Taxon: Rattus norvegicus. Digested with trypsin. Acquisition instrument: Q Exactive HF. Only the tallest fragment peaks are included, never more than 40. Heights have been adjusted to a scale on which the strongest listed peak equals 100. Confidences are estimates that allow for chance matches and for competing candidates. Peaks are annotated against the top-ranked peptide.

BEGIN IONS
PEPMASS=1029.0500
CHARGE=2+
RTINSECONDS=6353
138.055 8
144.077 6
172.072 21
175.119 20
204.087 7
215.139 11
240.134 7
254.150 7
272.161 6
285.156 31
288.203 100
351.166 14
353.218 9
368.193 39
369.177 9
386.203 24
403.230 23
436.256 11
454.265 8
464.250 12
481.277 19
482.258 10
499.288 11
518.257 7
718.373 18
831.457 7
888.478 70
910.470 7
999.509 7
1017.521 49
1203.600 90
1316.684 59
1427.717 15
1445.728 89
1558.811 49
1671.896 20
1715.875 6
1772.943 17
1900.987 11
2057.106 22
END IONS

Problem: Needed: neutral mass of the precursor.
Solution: 2056.085 Da, calculated as (m/z − 1.00728) × 2.

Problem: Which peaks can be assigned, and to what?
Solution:
y1	175.119
y2	288.203
y3	403.230
y4	518.257
y6	718.373
y7	831.457
y8	888.478
y9	1017.521
y10	1203.600
y11	1316.684
y12	1445.728
y13	1558.811
y14	1671.896
y15	1772.943
b2	172.072
b3	285.156
b4	386.203
b5	499.288
y9-H2O	999.509
y12-H2O	1427.717
b4-H2O	368.193
b4-NH3	369.177
b5-H2O	481.277
b5-NH3	482.258
a2	144.077
int(LT)	215.139
int(GLT-H2O)	254.150
int(GLT)	272.161

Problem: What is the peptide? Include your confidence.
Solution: NGLTLIELWEGLTVDDIR
Assignment confidence: confident

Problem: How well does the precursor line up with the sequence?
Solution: The theoretical m/z is 1029.0493, which gives an error of +0.7 ppm.

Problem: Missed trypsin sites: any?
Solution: No missed cleavages.